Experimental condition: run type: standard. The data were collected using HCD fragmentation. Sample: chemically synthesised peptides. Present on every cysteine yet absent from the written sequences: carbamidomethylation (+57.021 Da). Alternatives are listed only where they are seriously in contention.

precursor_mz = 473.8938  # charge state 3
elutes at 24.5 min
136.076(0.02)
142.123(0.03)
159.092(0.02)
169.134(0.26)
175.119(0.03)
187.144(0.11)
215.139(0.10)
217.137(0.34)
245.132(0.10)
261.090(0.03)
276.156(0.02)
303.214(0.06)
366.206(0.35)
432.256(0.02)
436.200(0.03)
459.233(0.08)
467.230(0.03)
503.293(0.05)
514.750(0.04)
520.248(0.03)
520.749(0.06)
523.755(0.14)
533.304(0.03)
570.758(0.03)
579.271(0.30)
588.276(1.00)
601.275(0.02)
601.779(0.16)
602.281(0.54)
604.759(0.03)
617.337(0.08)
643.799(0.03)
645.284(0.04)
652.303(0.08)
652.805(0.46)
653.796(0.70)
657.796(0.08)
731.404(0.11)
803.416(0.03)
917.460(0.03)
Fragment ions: 175.119 y1 +R; 303.214 y2 +K; 432.256 y3 +E; 503.293 y4 +A; 617.337 y5 +N; 803.416 y6 +W; 917.460 y7 +N; 459.233 y7++; 523.755 y8++ +E; 588.276 y9++ +E; 653.796 y10++ +M; 436.200 y10+++; 245.132 b2 +LM; 514.750 y8-H2O++; 579.271 y9-H2O++; 645.284 y10-NH3++; 217.137 a2; 261.090 internal ME; 159.092 imm(W)
Shortlist:
1) LMEENWNAEKR	0.99
PTMs: none; Mass error: -1.2 ppm; Matched intensity: 55%